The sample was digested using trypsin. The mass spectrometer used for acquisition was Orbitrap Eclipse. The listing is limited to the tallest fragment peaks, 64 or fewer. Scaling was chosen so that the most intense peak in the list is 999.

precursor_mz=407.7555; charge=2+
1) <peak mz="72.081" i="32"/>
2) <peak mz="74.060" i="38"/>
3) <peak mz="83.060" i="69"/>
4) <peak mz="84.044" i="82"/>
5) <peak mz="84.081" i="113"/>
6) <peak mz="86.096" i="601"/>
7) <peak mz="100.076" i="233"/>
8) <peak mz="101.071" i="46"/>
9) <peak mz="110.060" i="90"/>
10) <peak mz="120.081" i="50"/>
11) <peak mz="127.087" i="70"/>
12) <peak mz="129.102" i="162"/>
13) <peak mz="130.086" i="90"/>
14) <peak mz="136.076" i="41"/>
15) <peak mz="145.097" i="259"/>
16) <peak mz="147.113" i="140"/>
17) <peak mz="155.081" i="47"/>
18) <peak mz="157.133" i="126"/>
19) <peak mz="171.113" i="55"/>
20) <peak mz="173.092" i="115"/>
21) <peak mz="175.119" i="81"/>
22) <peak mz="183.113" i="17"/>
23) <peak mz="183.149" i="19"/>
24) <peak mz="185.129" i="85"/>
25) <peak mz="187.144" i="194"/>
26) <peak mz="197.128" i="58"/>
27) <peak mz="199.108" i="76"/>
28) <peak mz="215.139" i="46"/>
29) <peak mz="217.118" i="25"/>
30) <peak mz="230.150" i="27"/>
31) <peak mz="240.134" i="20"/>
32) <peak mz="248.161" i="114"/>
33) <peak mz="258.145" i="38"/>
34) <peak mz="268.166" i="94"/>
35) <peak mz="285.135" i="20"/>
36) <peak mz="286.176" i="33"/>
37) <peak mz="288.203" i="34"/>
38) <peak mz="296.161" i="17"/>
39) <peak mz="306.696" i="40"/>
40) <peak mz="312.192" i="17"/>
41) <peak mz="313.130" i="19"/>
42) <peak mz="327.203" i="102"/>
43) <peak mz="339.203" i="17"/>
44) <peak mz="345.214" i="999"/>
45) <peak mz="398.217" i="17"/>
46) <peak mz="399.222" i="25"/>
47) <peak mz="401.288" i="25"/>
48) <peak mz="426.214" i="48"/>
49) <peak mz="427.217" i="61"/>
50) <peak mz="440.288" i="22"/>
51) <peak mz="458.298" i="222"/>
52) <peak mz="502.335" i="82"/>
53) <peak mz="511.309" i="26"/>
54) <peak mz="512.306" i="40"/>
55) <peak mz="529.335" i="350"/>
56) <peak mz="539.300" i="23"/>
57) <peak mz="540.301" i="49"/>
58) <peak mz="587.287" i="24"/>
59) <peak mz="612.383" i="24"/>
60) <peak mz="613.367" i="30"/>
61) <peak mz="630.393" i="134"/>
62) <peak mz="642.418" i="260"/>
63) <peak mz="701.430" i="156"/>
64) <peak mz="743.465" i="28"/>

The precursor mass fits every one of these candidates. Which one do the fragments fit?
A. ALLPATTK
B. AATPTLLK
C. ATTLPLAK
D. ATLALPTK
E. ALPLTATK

The answer is D, ATLALPTK. Compare the matched b and y ions: 5 for A, 2 for B, 4 for C, 9 for D and 5 for E.

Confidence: 99%
Labelled peaks:
74.060  Imm-T
84.081  Imm-K-NH3
86.096  Imm-L/I
129.102  y1-H2O
130.086  y1-NH3
145.097  a2
147.113  y1
155.081  b2-H2O
157.133  int LA-CO
171.113  int PT-CO
173.092  b2
185.129  int LA
187.144  int TL-CO
197.128  int TL-H2O
199.108  int PT
215.139  int TL
230.150  y2-H2O
248.161  y2
268.166  b3-H2O
286.176  b3
312.192  int LPT
327.203  y3-H2O
339.203  b4-H2O
345.214  y3
440.288  y4-H2O
458.298  y4
512.306  y5-NH3
529.335  y5
642.418  y6
743.465  y7